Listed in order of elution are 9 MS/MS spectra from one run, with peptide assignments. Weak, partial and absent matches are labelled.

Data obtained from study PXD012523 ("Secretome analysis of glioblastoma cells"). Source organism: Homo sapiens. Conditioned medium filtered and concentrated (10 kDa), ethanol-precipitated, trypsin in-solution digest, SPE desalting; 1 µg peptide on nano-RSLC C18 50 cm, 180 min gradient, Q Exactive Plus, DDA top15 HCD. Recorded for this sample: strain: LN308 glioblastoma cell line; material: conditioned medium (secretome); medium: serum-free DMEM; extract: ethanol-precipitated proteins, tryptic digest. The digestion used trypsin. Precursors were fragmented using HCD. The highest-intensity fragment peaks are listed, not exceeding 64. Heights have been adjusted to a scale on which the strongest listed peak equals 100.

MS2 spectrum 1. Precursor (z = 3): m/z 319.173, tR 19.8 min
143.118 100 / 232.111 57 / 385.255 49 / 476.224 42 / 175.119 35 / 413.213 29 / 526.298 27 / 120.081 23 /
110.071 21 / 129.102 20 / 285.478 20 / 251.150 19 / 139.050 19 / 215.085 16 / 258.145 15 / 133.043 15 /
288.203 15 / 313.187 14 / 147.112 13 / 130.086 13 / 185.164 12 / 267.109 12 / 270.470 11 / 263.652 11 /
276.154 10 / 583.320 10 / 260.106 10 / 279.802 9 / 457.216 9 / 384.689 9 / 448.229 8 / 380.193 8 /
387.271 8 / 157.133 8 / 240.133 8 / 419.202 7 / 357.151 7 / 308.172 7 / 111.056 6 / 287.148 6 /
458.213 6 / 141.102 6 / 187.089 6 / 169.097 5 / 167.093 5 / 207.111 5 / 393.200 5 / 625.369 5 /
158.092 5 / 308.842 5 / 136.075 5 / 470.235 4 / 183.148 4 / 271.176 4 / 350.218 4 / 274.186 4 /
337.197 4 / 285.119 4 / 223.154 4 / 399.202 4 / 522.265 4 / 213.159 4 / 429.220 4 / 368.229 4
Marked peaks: no ion series assigned
Peptide: unidentified

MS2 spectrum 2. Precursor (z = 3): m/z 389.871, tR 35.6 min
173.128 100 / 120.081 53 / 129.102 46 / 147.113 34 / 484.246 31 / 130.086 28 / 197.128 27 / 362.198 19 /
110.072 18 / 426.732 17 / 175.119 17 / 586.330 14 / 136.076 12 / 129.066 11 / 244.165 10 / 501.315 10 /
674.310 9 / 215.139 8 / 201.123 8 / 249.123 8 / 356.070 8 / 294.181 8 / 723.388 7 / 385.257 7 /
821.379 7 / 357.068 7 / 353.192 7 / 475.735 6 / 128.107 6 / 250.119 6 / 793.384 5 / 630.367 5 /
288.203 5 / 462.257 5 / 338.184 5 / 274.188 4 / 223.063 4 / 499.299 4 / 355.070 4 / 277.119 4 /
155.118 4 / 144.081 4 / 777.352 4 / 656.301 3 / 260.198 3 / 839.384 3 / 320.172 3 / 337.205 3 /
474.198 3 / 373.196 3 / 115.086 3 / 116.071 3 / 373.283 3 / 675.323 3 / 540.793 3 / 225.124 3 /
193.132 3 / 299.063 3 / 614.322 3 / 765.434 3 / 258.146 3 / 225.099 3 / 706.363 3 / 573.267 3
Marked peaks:
* 147.11 = y(1)
* 294.18 = y(2)
* 426.73 = y(7)++
* 484.25 = y(8)++
* 540.79 = y(9)++
* 201.12 = b(2)
* 674.31 = b(6)
* 129.10 = y(1)-H2O
* 130.09 = y(1)-NH3
* 475.74 = y(8)-NH3++
* 656.30 = b(6)-H2O
* 173.13 = a(2)
* 249.12 = int(TF)
* 474.20 = int(N(+0.98)SDR)
* 120.08 = immonium F
Peptide: SLN(+0.98)SDRVTFK
Match confidence: high, 99%
Next best: none

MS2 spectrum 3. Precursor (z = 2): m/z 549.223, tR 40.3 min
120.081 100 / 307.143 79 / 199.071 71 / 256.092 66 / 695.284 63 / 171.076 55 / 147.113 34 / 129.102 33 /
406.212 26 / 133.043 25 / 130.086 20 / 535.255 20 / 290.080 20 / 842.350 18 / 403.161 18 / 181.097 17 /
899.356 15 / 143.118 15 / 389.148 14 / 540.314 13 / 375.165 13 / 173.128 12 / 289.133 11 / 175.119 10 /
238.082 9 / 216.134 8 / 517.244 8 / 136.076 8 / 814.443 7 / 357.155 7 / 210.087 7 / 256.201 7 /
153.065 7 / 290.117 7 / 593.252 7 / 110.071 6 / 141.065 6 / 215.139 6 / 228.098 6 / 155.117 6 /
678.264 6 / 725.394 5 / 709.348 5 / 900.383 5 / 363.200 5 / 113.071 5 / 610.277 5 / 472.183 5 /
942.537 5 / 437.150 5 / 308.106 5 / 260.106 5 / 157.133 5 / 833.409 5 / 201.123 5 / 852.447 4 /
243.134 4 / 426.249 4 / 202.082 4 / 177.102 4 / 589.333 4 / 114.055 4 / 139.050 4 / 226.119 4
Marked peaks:
* 147.11 = y(1)
* 307.14 = y(2)
* 406.21 = y(3)
* 535.26 = y(4)
* 695.28 = y(5)
* 842.35 = y(6)
* 199.07 = b(2)
* 256.09 = b(3)
* 403.16 = b(4)
* 129.10 = y(1)-H2O
* 130.09 = y(1)-NH3
* 289.13 = y(2)-H2O
* 290.12 = y(2)-NH3
* 517.24 = y(4)-H2O
* 678.26 = y(5)-NH3
* 238.08 = b(3)-H2O
* 114.06 = a(1)
* 171.08 = a(2)
* 228.10 = a(3)
* 375.17 = a(4)
* 260.11 = int(VC(+57.02))
* 290.08 = int(C(+57.02)E)
* 308.11 = int(FC(+57.02))
* 389.15 = int(C(+57.02)EV)
* 437.15 = int(FC(+57.02)E)
* 120.08 = immonium F
* 133.04 = immonium C(cam)
Peptide: (+26.02)-DGGFC(+57.02)EVC(+57.02)K
Match confidence: fairly high, 90%
Next best: none

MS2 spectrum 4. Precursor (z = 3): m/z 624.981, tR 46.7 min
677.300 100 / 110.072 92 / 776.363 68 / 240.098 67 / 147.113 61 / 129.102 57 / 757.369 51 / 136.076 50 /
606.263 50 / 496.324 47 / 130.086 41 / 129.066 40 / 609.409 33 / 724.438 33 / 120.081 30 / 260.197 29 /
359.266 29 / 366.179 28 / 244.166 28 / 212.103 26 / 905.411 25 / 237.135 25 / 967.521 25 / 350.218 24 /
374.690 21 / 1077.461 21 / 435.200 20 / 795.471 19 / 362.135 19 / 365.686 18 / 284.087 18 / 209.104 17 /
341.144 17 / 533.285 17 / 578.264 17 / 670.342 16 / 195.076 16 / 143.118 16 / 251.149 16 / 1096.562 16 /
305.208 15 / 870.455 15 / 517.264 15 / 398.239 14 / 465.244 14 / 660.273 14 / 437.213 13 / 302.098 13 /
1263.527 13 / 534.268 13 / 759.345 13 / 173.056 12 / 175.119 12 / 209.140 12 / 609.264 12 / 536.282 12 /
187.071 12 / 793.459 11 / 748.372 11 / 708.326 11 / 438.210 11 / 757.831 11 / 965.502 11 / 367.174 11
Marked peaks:
* 147.11 = y(1)
* 496.32 = y(4)
* 609.41 = y(5)
* 305.21 = y(5)++
* 724.44 = y(6)
* 209.10 = b(2)
* 757.37 = b(6)
* 1263.53 = b(10)
* 129.10 = y(1)-H2O
* 130.09 = y(1)-NH3
* 350.22 = int(VLH)
* 110.07 = immonium H
* 120.08 = immonium F
* 136.08 = immonium Y
Peptide: HAQEKYDEFDLVLHK picked at isotope +1
Match confidence: low, 60%
Next best: none

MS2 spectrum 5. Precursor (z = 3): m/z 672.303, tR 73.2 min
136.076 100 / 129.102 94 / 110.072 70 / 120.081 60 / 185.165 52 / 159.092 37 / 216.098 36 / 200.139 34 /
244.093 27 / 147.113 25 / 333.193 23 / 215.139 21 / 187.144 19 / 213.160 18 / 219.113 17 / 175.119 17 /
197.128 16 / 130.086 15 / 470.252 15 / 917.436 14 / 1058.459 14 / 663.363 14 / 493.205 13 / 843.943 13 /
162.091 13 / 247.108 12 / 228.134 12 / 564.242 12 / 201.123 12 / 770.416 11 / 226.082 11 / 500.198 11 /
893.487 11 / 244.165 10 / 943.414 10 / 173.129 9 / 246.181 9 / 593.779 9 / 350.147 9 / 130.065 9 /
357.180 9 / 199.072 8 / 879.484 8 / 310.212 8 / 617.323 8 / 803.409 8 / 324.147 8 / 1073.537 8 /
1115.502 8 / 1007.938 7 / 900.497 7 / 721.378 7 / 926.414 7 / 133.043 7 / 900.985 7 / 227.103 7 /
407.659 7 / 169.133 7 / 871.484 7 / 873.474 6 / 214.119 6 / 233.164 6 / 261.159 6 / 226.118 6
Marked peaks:
* 147.11 = y(1)
* 333.19 = y(2)
* 470.25 = y(3)
* 617.32 = y(4)
* 803.41 = y(5)
* 917.44 = y(6)
* 1073.54 = y(8)
* 247.11 = b(2)
* 407.66 = b(7)++
* 500.20 = b(9)++
* 129.10 = y(1)-H2O
* 130.09 = y(1)-NH3
* 162.09 = a(1)
* 219.11 = a(2)
* 110.07 = immonium H
* 120.08 = immonium F
* 136.08 = immonium Y
* 159.09 = immonium W
Peptide: (+26.02)-YGDNNHSQGVNWFHWK
Match confidence: medium, 75%
Next best: none

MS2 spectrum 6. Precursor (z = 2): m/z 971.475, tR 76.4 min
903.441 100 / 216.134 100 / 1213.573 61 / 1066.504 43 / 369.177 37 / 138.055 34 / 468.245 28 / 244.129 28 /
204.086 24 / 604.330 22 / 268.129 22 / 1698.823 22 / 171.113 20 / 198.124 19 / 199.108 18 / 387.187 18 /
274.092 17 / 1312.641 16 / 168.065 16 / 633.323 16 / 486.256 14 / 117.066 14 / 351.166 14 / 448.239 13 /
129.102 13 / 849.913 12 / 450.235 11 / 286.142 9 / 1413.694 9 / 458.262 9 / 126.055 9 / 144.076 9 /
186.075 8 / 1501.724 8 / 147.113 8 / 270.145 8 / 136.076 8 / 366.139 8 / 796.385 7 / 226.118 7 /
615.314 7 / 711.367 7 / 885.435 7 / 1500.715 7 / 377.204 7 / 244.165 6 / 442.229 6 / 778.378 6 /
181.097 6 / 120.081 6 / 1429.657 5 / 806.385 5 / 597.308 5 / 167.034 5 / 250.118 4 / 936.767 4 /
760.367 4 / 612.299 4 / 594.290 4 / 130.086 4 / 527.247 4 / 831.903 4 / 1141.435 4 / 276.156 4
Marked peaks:
* 147.11 = y(1)
* 276.16 = y(2)
* 377.20 = y(3)
* 448.24 = y(4)
* 604.33 = y(6)
* 806.39 = y(8)
* 903.44 = y(9)
* 1066.50 = y(10)
* 1213.57 = y(11)
* 1312.64 = y(12)
* 1413.69 = y(13)
* 1500.72 = y(14)
* 1698.82 = y(16)
* 849.91 = y(16)++
* 244.13 = b(2)
* 442.23 = b(4)
* 129.10 = y(1)-H2O
* 130.09 = y(1)-NH3
* 885.44 = y(9)-H2O
* 226.12 = b(2)-H2O
* 612.30 = b(6)-H2O
* 711.37 = b(7)-H2O
* 117.07 = a(1)
* 216.13 = a(2)
* 171.11 = int(VA)
* 181.10 = int(PT-H2O)
* 199.11 = int(PT)
* 268.13 = int(PTS-H2O)
* 286.14 = int(PTS)
* 387.19 = int(PTST)
* 486.26 = int(PTSTV)
* 527.25 = int(PSDGVA)
* 633.32 = int(PTSTVF)
* 120.08 = immonium F
* 136.08 = immonium Y
* 1501.72 = y(14) isotope
Peptide: (+57.02)-SVPTSTVFYPSDGVATEK
Match confidence: medium, 65%
Next best: none

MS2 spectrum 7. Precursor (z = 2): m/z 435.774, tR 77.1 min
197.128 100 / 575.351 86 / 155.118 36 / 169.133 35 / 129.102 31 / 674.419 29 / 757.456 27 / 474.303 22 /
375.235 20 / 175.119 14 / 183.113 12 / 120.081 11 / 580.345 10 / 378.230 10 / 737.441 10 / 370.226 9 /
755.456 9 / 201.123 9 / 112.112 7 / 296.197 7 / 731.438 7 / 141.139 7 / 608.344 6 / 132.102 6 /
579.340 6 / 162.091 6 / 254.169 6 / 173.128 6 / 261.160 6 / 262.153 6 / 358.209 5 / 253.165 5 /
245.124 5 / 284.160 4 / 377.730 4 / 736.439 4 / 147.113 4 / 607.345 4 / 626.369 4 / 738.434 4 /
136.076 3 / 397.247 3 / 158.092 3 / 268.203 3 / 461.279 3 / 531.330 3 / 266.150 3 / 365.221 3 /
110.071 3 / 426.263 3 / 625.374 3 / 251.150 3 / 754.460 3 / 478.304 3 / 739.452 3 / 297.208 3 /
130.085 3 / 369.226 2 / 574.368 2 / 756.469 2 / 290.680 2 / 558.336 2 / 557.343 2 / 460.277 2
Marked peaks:
* 175.12 = y(1)
* 262.15 = y(2)
* 375.24 = y(3)
* 474.30 = y(4)
* 575.35 = y(5)
* 674.42 = y(6)
* 731.44 = y(7)
* 197.13 = b(2)
* 296.20 = b(3)
* 397.25 = b(4)
* 158.09 = y(1)-NH3
* 245.12 = y(2)-NH3
* 358.21 = y(3)-NH3
* 557.34 = y(5)-H2O
* 478.30 = b(5)-H2O
* 112.11 = a(1)
* 169.13 = a(2)
* 268.20 = a(3)
* 173.13 = int(VT-CO)
* 183.11 = int(VT-H2O)
* 201.12 = int(VT)
Peptide: (+26.02)-IGVTVLSR
Match confidence: low, 60%
Next best: (+26.02)-LGVTVLSR - very low, 20%
The sequence fits with Ile and with Leu.

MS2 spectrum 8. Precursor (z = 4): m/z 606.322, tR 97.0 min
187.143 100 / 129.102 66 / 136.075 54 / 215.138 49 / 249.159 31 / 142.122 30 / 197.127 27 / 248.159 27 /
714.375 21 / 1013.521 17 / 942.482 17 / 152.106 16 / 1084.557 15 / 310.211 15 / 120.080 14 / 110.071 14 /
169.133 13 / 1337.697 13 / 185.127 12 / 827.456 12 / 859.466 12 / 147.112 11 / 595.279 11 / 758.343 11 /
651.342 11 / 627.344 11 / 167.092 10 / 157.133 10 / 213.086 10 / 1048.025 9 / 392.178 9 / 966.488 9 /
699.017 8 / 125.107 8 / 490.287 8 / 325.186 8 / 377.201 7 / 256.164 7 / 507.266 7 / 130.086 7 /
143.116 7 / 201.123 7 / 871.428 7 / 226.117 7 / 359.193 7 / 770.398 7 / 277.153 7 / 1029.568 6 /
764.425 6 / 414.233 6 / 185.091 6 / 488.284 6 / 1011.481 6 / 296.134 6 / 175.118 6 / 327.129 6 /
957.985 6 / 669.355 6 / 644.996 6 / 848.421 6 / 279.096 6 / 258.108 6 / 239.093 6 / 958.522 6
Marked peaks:
* 147.11 = y(1)
* 248.16 = y(2)
* 377.20 = y(3)
* 490.29 = y(4)
* 627.34 = y(5)
* 714.38 = y(6)
* 827.46 = y(7)
* 414.23 = y(7)++
* 942.48 = y(8)
* 1013.52 = y(9)
* 507.27 = y(9)++
* 1084.56 = y(10)
* 1337.70 = y(13)
* 669.36 = y(13)++
* 966.49 = y(18)++
* 1048.03 = y(19)++
* 699.02 = y(19)+++
* 770.40 = y(21)+++
* 215.14 = b(2)
* 645.00 = b(18)+++
* 129.10 = y(1)-H2O
* 130.09 = y(1)-NH3
* 359.19 = y(3)-H2O
* 197.13 = b(2)-H2O
* 310.21 = b(3)-H2O
* 957.99 = b(18)-H2O++
* 187.14 = a(2)
* 157.13 = int(IA-CO)
* 185.13 = int(IA)
* 201.12 = int(LS)
* 249.16 = int(LY-CO)
* 258.11 = int(AAD)
* 277.15 = int(LY)
* 279.10 = int(YD)
* 296.13 = int(H(+57.02)T)
* 325.19 = int(PGVA)
* 392.18 = int(LYD)
* 110.07 = immonium H
* 136.08 = immonium Y
Peptide: LTLYDIAH(+57.02)TPGVAADLSHIETK
Match confidence: medium, 65%
Next best: none

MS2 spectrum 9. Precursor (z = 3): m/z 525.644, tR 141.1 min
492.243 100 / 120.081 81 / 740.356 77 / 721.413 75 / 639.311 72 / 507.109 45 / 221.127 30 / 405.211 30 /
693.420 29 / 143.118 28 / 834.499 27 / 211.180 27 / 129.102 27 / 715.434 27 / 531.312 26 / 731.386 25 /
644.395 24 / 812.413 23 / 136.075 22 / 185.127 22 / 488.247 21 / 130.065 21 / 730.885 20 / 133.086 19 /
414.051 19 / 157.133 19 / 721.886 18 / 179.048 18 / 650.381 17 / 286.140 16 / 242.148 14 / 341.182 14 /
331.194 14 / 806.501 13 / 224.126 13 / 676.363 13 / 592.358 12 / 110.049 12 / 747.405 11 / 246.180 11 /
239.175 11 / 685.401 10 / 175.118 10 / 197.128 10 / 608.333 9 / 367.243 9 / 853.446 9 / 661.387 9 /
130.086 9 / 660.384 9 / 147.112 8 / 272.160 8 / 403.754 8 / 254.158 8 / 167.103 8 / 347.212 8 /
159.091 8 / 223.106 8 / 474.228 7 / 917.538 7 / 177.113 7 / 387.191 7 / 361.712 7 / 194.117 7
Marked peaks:
* 147.11 = y(1)
* 246.18 = y(2)
* 531.31 = y(5)
* 644.40 = y(6)
* 715.43 = y(7)
* 272.16 = b(2)
* 676.36 = b(6)
* 747.41 = b(7)
* 129.10 = y(1)-H2O
* 130.09 = y(1)-NH3
* 341.18 = b(3)-H2O
* 488.25 = b(4)-H2O
* 143.12 = a(1)
* 331.19 = a(3)
* 242.15 = int(IGA)
* 286.14 = int(IGD)
* 405.21 = int(SFIG)
* 120.08 = immonium F
Peptide: (+57.02)-LTSFIGAIAIGDLVK
Match confidence: medium, 75%
Next best: none